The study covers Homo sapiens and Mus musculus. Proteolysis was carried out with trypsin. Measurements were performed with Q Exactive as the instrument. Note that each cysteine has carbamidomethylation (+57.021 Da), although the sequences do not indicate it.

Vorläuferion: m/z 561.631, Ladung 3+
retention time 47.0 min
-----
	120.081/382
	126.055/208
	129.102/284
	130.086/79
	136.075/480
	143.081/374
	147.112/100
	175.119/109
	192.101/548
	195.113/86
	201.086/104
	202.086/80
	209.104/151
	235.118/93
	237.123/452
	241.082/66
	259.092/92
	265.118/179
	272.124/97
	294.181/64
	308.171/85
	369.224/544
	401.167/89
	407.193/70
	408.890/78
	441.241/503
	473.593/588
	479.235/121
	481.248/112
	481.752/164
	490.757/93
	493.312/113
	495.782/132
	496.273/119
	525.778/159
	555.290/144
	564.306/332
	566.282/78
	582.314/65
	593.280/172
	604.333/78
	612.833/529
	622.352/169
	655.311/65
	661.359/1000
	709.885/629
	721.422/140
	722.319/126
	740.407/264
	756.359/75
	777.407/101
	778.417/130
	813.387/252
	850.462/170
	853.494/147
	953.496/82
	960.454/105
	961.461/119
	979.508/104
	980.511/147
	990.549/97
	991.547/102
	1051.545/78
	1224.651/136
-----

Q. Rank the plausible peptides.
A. YTPPPHHIGKGEPRP
Conf.: confident

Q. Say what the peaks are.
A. 661.359 y12(2+) | 709.885 y13(2+) | 473.593 y13(3+) | 369.224 y3 | 612.833 y11(2+) | 441.241 y12(3+) | 136.075 imm. Y | 237.123 a2 | 564.306 y10(2+) | 740.407 y7 | 265.118 b2 | 853.494 y8 | 555.290 y5 | 1224.651 y11 | 495.782 y9(2+) | 991.547 y9 isotope | 990.549 y9 | 235.118 int. PH | 195.113 int. PP | 566.282 int. PPPHH | 582.314 int. PPHHI
Further peaks fit a co-eluting peptide: HAVGNNEFGTVDHER [z=3] - 175.119 y1 | 209.104 b2 | 308.171 b3 | 479.235 b5 | 593.280 b6 | 655.311 y5 | 722.319 b7 | 756.359 y6 | 813.387 y7 | 960.454 y8